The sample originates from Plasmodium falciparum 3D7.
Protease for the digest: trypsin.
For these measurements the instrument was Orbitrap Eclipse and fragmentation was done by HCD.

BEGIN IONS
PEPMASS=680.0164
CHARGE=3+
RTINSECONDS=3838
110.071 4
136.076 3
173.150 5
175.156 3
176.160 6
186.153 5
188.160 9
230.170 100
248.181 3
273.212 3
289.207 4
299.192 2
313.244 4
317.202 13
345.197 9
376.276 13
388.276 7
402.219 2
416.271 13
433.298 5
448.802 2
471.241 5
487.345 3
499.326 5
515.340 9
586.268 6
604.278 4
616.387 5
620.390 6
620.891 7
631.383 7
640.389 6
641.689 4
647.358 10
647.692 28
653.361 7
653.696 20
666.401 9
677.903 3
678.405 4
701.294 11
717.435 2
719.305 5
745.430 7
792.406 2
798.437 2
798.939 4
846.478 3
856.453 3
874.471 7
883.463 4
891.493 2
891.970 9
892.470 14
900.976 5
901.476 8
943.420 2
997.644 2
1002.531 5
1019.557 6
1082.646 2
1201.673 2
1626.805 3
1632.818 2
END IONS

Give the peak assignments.
376.28 (y1 +K[+229.1629]); 448.80 (y3^2 +YK[+229.1629]); 997.64 (y4 +T); 499.33 (y4^2); 620.39 (y6^2 +LE); 677.90 (y7^2 +D); 345.20 (b1 +[+229.1629]-D); 402.22 (b2 +G); 798.44 (y10-H3PO4^2); 471.24 (b3-H3PO4); 586.27 (b4-H3PO4); 701.29 (b5-H3PO4); 943.42 (b7-H3PO4); 317.20 (a1); 647.36 (p-H3PO4^3); 136.08 (imm. Y); 230.17 (tag ion); 620.89 (y6^2 isotope); 678.41 (y7^2 isotope); 798.94 (y10-H3PO4^2 isotope)

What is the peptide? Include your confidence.
1) [+229.1629]-DGS[+79.9663]DDLETYK[+229.1629]K[+229.1629], secure